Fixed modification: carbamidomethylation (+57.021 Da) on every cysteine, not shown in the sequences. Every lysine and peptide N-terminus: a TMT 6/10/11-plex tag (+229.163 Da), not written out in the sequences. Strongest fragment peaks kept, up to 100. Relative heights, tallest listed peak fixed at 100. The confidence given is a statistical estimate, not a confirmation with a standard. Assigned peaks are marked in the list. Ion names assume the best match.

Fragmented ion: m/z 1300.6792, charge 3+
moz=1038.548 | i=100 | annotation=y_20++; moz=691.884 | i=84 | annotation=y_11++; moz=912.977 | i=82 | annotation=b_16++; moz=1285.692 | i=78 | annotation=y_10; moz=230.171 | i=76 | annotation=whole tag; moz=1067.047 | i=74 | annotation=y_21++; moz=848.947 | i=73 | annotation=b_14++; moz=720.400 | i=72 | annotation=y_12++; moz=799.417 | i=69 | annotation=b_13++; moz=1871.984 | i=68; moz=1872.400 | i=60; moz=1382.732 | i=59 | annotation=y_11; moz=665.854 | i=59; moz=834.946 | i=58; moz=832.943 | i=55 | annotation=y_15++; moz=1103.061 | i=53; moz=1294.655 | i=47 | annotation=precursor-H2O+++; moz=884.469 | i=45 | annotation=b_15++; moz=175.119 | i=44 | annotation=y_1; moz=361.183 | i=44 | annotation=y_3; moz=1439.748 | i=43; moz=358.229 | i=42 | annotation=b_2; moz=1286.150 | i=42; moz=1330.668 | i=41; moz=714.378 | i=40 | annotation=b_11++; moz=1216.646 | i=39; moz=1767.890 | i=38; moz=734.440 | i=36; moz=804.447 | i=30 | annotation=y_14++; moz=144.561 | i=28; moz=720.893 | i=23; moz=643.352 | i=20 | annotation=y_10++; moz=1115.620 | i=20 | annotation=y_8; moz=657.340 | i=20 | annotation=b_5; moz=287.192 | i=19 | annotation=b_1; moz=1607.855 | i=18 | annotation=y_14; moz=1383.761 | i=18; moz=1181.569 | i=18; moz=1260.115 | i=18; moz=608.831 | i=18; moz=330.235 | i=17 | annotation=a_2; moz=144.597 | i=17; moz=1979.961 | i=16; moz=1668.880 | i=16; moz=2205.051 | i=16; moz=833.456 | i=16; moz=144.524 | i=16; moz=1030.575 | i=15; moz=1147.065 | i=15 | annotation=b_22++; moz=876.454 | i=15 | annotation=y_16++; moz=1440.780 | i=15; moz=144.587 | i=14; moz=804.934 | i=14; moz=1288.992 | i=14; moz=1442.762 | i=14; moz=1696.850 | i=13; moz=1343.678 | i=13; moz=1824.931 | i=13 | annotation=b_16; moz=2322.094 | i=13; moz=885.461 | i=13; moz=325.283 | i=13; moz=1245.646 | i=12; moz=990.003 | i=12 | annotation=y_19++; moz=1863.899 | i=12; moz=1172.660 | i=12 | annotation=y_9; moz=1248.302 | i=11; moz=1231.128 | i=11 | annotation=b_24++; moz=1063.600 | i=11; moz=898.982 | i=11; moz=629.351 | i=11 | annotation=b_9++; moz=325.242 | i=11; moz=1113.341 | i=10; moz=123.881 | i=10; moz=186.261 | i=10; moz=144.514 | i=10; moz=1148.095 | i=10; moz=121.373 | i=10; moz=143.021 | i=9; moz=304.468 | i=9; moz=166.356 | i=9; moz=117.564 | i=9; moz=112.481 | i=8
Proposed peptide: GAP(ox)GEKGEGGP(ox)P(ox)GVAGPP(ox)GGSGPAGPP(ox)GP(ox)QGVKGER
Posterior probability: 0.70
Measured neutral mass: 3899.016 Da

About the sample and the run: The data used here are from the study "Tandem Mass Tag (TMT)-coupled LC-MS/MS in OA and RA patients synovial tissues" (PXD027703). Organism(s): Homo sapiens. Experimental condition: run type: fraction series; material: synovial tissue; mixed groups: rheumatoid arthritis pools and osteoarthritis pools; extract: high pH reversed-phase peptide fraction. Proteins were subjected to digestion with trypsin. MS2 spectra: HCD, acquired on Q Exactive.